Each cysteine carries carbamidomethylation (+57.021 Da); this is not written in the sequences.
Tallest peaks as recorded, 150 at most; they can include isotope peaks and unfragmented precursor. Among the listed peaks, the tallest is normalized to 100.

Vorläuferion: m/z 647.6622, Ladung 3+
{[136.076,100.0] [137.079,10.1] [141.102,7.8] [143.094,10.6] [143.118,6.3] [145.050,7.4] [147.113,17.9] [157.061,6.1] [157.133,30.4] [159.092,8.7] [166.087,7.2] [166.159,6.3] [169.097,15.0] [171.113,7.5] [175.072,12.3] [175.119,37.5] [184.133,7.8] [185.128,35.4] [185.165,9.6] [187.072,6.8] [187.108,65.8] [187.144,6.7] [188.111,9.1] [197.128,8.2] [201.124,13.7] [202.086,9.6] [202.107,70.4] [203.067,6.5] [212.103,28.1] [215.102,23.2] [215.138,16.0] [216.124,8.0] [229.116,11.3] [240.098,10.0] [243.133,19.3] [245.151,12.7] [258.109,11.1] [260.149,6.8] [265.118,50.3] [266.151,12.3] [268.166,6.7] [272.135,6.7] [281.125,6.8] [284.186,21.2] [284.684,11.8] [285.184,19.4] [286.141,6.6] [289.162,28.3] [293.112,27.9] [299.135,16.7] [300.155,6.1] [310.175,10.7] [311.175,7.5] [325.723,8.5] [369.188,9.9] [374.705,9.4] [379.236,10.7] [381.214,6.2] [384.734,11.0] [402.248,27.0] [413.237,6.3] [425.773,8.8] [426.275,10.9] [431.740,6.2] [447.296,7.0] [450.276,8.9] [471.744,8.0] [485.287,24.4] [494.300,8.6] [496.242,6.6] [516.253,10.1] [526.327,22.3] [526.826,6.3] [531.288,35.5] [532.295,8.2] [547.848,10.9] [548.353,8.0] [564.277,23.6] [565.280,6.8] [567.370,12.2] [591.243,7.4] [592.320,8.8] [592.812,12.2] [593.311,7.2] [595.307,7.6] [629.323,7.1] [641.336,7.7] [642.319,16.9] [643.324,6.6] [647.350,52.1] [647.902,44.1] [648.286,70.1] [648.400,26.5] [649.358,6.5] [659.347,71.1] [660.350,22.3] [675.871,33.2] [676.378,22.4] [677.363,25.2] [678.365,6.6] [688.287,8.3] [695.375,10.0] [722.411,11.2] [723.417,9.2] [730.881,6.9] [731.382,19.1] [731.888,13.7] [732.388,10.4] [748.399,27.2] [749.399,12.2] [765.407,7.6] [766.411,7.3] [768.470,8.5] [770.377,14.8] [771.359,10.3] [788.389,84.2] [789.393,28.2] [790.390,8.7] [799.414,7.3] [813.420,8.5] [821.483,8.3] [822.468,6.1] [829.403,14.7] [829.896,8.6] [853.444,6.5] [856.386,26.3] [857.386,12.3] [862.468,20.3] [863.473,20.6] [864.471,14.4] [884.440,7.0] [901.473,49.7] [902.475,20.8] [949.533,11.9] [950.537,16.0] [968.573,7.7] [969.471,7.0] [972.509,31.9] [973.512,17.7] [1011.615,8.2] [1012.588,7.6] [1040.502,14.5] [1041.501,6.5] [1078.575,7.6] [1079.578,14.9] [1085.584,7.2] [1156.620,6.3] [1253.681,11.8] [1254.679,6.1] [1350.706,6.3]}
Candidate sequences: {"YEPNSPPALALEQQ(deam)INR": "90%", "YEPNSPPALALEQQIN(deam)R": "10%"}
The doubt is over which residue is modified.
Mods: deamidation on Q14; Molecular formula: C85H133N23O29; Theoretical neutral mass: 1939.9640 Da; Mass error: +0.4 ppm; Backbone bonds with an ion: 14 of 16; Source protein: Photosystem I reaction center subunit III (psaF, D1J7A8); Protein's organism: Ectocarpus siliculosus; Neutral mass: 1939.965 Da
Interpreted peaks (top candidate):
136.076: imm. Y
137.079: imm. Y 13C
175.119: y1
265.118: a2
266.151: y4^2+
272.135: y2-NH3
281.125: internal PNS-H2O
289.162: y2
293.112: b2
299.135: internal PNS
379.236: internal PPAL
402.248: y3
531.288: y4
532.295: y4 13C
564.277: internal PNSPPA
565.280: internal PNSPPA 13C
591.243: b5
593.311: y16^3+
642.319: y5-NH3
643.324: y5-NH3 13C
659.347: y5
660.350: y5 13C
675.871: y12^2+
676.378: y12^2+ 13C
688.287: b6
770.377: y6-H2O
771.359: y6-NH3
788.389: y6
789.393: y6 13C
790.390: y6 13C2
856.386: b8
857.386: b8 13C
884.440: y7-NH3
901.473: y7
902.475: y7 13C
969.471: b9
972.509: y8
973.512: y8 13C
1040.502: b10
1041.501: b10 13C
1085.584: y9
1156.620: y10
1253.681: y11
1254.679: y11 13C

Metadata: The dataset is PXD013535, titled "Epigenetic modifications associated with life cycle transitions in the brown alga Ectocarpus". Sample: Ectocarpus siliculosus. Conditions of this sample: strain: Ec32; material: histones from isolated nuclei; extract: acid-extracted histones, SDS-PAGE gel band, protease digest. Enzymatic digestion was performed using trypsin. Run on Q Exactive HF-X, fragmented with HCD.